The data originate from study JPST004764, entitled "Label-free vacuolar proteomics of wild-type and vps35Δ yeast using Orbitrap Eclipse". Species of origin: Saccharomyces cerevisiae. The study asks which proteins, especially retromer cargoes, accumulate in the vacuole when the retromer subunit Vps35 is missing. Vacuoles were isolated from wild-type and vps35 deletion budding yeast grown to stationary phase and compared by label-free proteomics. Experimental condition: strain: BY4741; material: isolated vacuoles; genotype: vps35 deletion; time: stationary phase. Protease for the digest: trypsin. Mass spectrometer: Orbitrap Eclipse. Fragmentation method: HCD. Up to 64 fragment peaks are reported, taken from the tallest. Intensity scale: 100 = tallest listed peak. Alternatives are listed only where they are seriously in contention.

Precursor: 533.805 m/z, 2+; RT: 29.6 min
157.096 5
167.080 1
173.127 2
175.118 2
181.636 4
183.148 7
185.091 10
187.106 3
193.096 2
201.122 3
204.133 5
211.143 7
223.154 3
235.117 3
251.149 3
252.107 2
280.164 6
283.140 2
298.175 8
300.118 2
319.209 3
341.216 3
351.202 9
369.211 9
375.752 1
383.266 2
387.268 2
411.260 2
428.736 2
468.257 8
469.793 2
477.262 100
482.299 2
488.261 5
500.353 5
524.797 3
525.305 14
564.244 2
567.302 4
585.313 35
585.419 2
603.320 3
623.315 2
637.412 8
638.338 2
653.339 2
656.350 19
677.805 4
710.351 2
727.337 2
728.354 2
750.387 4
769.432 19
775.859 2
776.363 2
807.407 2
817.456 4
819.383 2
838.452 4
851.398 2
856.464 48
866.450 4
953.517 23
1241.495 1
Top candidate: IPSLAPHFGK, probability 99%
Elemental formula: C51H79N13O12
Monoisotopic mass: 1065.5971 Da
Matched intensity: 78%
Protein match: Vacuolar aminopeptidase 1 (APE1, P14904)
Location: 204-213
Measured neutral mass: 1065.595 Da
Peaks accounted for: 157.096 [int. PS-CO], 167.080 [int. PS-H2O], 173.127 [int. SL-CO], 183.148 [a2+], 185.091 [int. PS], 187.106 [y2-NH3+], 201.122 [int. SL], 204.133 [y2+], 211.143 [b2+], 235.117 [int. PH], 280.164 [b3-H2O+], 298.175 [b3+], 351.202 [y3+], 369.211 [int. PSLA], 383.266 [a4+], 411.260 [b4+], 428.736 [y8++], 468.257 [y9-H2O++], 477.262 [y9++], 482.299 [b5+], 488.261 [y4+], 524.797 [precursor-H2O++], 585.313 [y5+], 603.320 [int. PSLAPH], 656.350 [y6+], 769.432 [y7+], 838.452 [y8-H2O+], 856.464 [y8+], 953.517 [y9+]